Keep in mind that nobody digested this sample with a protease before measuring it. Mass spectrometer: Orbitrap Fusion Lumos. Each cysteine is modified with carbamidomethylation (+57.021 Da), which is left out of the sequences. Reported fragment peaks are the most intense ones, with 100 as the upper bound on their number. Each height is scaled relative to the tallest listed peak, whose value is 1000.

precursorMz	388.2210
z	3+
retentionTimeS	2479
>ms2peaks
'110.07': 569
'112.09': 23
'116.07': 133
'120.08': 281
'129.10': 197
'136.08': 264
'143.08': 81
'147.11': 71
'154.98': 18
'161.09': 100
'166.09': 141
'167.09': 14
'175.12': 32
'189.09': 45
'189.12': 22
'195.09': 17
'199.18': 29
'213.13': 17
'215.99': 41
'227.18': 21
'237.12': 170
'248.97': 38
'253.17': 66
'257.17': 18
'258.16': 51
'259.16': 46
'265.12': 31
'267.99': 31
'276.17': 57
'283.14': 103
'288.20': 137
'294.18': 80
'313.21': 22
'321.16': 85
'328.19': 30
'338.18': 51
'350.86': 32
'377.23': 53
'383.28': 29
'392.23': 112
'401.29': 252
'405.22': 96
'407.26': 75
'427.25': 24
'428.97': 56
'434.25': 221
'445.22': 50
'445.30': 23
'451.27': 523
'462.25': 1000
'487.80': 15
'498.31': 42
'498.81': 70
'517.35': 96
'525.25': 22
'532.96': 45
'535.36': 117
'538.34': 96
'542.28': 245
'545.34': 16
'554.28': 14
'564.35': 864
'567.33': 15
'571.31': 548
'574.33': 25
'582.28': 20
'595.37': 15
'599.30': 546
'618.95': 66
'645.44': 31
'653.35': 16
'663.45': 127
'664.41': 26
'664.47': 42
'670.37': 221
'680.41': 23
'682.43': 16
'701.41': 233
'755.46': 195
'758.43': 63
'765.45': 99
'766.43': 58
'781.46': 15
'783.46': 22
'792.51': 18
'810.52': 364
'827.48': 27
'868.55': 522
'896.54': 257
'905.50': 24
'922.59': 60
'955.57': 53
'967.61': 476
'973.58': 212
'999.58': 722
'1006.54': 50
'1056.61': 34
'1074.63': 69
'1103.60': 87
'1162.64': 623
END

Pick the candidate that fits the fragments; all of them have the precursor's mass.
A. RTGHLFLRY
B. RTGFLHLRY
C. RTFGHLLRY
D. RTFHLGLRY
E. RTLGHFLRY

Result: C, RTFGHLLRY. b and y ions matched: 5 for A, 7 for B, 11 for C, 9 for D and 5 for E.

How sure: 0.99
Fragment assignments: 338.18 y2 | 451.27 y3 | 564.35 y4 | 701.41 y5 | 758.43 y6 | 905.50 y7 | 1006.54 y8 | 258.16 b2 | 405.22 b3 | 462.25 b4 | 599.30 b5 | 321.16 y2-NH3 | 445.22 b4-NH3 | 582.28 b5-NH3 | 377.23 a3 | 434.25 a4 | 571.31 a5 | 1162.64 precursor | 383.28 internal LLR | 110.07 immonium H | 112.09 immonium R-NH3 | 120.08 immonium F | 136.08 immonium Y